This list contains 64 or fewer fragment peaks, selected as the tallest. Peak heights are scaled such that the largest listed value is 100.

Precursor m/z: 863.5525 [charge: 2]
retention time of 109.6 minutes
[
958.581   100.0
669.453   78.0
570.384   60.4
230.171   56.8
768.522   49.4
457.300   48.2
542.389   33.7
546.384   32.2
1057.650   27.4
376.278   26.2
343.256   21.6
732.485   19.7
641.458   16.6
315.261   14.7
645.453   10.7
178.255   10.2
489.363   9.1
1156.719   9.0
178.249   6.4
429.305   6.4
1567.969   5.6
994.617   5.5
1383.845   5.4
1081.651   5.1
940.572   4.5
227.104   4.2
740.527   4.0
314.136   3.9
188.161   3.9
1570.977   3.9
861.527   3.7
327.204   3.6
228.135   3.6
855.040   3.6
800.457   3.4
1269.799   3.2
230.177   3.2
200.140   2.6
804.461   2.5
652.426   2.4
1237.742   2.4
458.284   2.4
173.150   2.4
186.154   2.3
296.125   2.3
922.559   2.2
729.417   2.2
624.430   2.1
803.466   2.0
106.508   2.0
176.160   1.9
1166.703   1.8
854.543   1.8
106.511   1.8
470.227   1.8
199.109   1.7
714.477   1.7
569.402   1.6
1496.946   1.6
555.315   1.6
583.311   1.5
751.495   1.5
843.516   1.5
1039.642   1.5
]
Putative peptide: (tmt)-LNLVVPESVGLK(tmt), 99%
Modifications: a TMT 6/10/11-plex tag on the N-terminus and a TMT 6/10/11-plex tag on K12 | Share of listed intensity explained: 91% | Bond coverage: 11 of 11 | Protein match: LiaI-LiaF-like transmembrane region domain-containing protein (Dhaf_1234, B8G176) | Protein positions: 244-255 | Observed mass: 1725.090 Da
Matched peaks: 199.109 [internal PE-28]; 200.140 [internal NL-28]; 227.104 [internal PE]; 228.135 [internal NL]; 230.171 [tag ion]; 296.125 [internal PES-18]; 314.136 [internal PES]; 315.261 [a1]; 327.204 [internal NLV]; 343.256 [b1]; 376.278 [y1]; 429.305 [a2]; 457.300 [b2]; 470.227 [internal PESVG]; 489.363 [y2]; 542.389 [a3]; 546.384 [y3]; 570.384 [b3]; 583.311 [internal PESVGL]; 641.458 [a4]; 645.453 [y4]; 652.426 [b4-17]; 669.453 [b4]; 714.477 [y5-18]; 732.485 [y5]; 740.527 [a5]; 751.495 [b5-17]; 768.522 [b5]; 843.516 [y6-18]; 854.543 [precursor-18^2]; 855.040 [precursor-17^2]; 861.527 [y6]; 940.572 [y7-18]; 958.581 [y7]; 994.617 [b7]; 1039.642 [y8-18]; 1057.650 [y8]; 1081.651 [b8]; 1156.719 [y9]; 1237.742 [b10]; 1269.799 [y10]; 1383.845 [y11]

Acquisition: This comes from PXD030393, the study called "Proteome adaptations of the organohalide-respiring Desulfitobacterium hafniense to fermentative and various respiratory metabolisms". Sample from Desulfitobacterium hafniense DCB-2. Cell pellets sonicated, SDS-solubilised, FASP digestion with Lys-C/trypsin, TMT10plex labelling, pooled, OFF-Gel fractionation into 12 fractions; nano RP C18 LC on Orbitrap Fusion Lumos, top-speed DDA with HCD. Proteolysis: trypsin. MS/MS on Orbitrap Fusion Lumos, fragmentation by HCD.